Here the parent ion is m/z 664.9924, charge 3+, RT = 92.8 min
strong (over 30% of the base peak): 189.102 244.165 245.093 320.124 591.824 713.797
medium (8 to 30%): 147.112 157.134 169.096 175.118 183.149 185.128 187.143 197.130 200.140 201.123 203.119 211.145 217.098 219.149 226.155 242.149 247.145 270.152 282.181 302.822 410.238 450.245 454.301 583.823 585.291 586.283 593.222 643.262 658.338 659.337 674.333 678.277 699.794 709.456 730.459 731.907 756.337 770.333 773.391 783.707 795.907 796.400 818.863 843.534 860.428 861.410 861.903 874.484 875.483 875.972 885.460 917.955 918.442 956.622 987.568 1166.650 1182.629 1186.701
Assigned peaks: 147.112 [y1]; 226.155 [y2-H2O]; 244.165 [y2]; 454.301 [y4]; 709.456 [y7]; 795.907 [y15^2]; 860.428 [y16^2]; 917.955 [y17^2]
Best candidate: GTDEC(+57.02)AIESIAVAAIPIPK, carrying a calcium ion in place of two protons (+37.947 Da) at an undetermined site
Certainty: 0.40
Runners-up: none

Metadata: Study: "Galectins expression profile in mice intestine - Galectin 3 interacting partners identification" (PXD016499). The sample derives from Mus musculus. Conditions of this sample: strain: C57BL/6; material: jejunum enterocytes. For digestion, trypsin was used. Fragmentation type: HCD.